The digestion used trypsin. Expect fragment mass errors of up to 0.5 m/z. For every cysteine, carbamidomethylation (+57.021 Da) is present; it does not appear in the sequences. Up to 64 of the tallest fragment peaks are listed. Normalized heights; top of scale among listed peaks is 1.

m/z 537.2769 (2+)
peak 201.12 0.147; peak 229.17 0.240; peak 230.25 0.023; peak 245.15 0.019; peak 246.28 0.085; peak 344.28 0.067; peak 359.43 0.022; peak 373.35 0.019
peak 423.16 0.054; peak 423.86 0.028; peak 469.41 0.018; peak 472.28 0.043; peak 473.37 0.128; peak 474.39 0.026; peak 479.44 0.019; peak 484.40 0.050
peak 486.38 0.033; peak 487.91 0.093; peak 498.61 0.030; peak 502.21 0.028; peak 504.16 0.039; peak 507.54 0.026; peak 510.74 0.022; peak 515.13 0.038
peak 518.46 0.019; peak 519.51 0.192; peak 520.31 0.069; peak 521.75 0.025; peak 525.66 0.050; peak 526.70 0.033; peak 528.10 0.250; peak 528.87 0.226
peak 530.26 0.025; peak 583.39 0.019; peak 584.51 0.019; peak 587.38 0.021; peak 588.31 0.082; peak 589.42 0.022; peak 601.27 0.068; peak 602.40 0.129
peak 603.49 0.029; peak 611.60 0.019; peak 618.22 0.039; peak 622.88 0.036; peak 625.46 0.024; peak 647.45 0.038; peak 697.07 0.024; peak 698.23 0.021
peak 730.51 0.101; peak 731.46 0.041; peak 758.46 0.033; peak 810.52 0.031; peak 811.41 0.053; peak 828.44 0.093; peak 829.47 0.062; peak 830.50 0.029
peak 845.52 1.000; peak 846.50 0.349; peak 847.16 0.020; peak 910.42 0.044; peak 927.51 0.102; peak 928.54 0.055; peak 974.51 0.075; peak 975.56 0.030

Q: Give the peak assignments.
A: 201.12 = a_2; 229.17 = b_2; 246.28 = y_2; 344.28 = b_3; 359.43 = y_3; 472.28 = b_4; 473.37 = y_4; 474.39 = y_4 isotope; 487.91 = y_8(2+); 528.10 = precursor-H2O(2+); 583.39 = b_5-H2O; 601.27 = b_5; 602.40 = y_5; 603.49 = y_5 isotope; 730.51 = y_6; 731.46 = y_6 isotope; 810.52 = b_7-H2O; 811.41 = b_7-NH3; 828.44 = b_7; 829.47 = b_7 isotope; 845.52 = y_7; 846.50 = y_7 isotope; 910.42 = b_8-NH3; 927.51 = b_8; 928.54 = b_8 isotope; 974.51 = y_8; 975.56 = y_8 isotope

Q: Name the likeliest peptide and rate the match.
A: VEDQENIVK (99%)

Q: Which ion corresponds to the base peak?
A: That peak, m/z 845.52, is y_7: the last 7 residues (DQENIVK), charge 1+.

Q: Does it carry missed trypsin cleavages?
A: Count: 0.